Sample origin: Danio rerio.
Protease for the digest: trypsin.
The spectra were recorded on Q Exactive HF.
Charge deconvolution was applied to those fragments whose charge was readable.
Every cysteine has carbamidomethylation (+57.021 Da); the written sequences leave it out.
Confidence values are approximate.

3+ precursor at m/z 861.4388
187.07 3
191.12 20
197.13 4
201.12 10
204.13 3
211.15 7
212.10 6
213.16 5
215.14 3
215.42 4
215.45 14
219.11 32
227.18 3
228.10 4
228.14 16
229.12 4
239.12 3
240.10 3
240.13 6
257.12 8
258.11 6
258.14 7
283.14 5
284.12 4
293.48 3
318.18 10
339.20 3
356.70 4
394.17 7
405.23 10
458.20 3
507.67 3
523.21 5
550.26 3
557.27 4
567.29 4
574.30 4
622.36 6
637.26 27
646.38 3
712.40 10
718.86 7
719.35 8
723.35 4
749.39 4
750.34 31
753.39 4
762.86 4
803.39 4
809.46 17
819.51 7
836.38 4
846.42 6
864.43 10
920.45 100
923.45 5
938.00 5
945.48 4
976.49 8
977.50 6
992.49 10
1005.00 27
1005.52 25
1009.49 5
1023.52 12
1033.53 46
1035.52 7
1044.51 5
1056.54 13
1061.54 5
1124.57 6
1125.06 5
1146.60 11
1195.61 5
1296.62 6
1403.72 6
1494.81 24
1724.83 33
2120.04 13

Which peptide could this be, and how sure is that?
1. AFVQQPGQHSVEQLLGLLNECSK [99%]

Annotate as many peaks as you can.
* 394.17 = y3
* 523.21 = y4
* 637.26 = y5
* 750.34 = y6
* 920.45 = y8
* 1033.53 = y9
* 1146.60 = y10
* 1403.72 = y12
* 1005.00 = y18++
* 219.11 = b2
* 318.18 = b3
* 574.30 = b5
* 718.86 = b13++
* 2120.04 = y19-NH3
* 1124.57 = y20-NH3++
* 557.27 = b5-NH3
* 191.12 = a2
* 201.12 = int VE-CO
* 227.18 = int LL
* 228.14 = int VQ
* 229.12 = int VE
* 240.10 = int EQ-H2O
* 257.12 = int QQ
* 258.11 = int EQ